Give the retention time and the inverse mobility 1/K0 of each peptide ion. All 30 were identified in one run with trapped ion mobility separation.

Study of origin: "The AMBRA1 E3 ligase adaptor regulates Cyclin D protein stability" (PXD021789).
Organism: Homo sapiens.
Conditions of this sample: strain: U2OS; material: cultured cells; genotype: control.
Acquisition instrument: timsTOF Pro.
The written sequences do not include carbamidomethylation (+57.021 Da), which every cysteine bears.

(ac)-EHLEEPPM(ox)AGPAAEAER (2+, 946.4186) RT 21.3 min; 1/K0 = 1.132
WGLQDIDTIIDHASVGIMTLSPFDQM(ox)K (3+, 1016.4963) RT 43.1 min; 1/K0 = 1.086
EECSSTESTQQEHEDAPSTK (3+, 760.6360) RT 3.7 min; 1/K0 = 0.894
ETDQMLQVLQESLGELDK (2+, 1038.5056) RT 36.6 min; 1/K0 = 1.224
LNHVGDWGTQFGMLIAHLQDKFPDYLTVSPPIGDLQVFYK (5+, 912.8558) RT 41.8 min; 1/K0 = 0.966
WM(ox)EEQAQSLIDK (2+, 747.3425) RT 16.7 min; 1/K0 = 1.012
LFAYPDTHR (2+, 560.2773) RT 12.2 min; 1/K0 = 0.913
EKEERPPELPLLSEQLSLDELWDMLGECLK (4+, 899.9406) RT 43.0 min; 1/K0 = 0.958
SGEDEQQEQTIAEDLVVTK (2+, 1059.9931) RT 21.2 min; 1/K0 = 1.179
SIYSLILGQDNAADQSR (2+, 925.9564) RT 26.1 min; 1/K0 = 1.128
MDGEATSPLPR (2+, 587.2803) RT 10.9 min; 1/K0 = 0.902
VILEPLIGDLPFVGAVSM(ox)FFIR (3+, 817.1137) RT 47.0 min; 1/K0 = 1.077
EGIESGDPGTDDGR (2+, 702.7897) RT 6.1 min; 1/K0 = 0.945
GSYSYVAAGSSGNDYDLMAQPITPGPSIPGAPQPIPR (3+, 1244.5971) RT 28.9 min; 1/K0 = 1.170
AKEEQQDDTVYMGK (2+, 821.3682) RT 6.7 min; 1/K0 = 1.075
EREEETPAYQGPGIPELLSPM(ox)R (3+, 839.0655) RT 23.5 min; 1/K0 = 0.950
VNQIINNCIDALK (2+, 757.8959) RT 20.1 min; 1/K0 = 1.053
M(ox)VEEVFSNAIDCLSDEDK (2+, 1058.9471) RT 25.3 min; 1/K0 = 1.213
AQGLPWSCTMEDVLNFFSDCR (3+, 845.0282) RT 42.8 min; 1/K0 = 1.023
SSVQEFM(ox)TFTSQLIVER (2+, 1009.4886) RT 29.2 min; 1/K0 = 1.181
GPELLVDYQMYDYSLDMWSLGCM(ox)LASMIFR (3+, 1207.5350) RT 47.1 min; 1/K0 = 1.177
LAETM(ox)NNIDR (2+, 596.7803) RT 5.6 min; 1/K0 = 0.896
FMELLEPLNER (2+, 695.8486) RT 25.7 min; 1/K0 = 0.996
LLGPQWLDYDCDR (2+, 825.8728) RT 24.8 min; 1/K0 = 1.072
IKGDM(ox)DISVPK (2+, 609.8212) RT 9.7 min; 1/K0 = 0.935
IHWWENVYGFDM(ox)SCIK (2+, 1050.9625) RT 26.0 min; 1/K0 = 1.202
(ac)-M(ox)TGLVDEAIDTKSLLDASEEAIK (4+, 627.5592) RT 37.8 min; 1/K0 = 0.872
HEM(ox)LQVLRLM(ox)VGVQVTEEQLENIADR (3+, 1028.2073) RT 36.9 min; 1/K0 = 1.111
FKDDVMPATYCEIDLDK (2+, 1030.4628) RT 21.2 min; 1/K0 = 1.215
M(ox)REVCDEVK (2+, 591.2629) RT 0.2 min; 1/K0 = 0.919